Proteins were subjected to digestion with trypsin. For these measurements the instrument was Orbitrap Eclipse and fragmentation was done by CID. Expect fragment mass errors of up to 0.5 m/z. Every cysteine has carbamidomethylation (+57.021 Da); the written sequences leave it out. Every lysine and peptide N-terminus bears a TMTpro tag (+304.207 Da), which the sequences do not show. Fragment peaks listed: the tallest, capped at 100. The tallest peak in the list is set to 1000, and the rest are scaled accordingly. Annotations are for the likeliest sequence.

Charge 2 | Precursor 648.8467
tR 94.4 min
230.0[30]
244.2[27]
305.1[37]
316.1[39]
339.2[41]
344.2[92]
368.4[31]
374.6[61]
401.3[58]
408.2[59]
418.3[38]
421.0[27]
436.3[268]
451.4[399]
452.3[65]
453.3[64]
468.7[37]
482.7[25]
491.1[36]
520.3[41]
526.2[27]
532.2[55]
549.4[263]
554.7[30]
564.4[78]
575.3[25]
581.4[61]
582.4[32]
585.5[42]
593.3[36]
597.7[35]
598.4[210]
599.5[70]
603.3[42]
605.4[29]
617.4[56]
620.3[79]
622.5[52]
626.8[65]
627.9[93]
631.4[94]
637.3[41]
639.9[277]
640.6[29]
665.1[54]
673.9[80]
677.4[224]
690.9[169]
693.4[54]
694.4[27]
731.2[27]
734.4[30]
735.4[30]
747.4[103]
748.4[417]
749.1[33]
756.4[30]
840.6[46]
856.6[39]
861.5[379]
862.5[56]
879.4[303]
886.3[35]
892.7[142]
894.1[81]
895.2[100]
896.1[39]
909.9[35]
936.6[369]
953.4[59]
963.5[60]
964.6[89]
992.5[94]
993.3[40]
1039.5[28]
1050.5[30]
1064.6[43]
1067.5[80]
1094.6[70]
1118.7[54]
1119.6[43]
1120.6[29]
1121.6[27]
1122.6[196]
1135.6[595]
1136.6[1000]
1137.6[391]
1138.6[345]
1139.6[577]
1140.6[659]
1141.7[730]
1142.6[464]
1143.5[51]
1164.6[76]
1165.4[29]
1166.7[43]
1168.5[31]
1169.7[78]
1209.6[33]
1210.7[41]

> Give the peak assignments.
748.4: y6 | 861.5: y7 | 936.6: b6 | 879.4: b5 | 639.9: precursor-H2O++ | 436.3: b1 | 549.4: b2 | 677.4: b3 | 1122.6: b7 | 344.2: y2-NH3 | 620.3: y5 | 1094.6: a7 | 408.2: a1 | 532.2: y4-NH3 | 603.3: y5-NH3 | 418.3: y3

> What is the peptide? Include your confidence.
MLQAMGWR
Certainty: confident

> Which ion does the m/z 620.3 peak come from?
The peak at m/z 620.3 comes from y5, that is, the last 5 residues (AMGWR), charge 1+.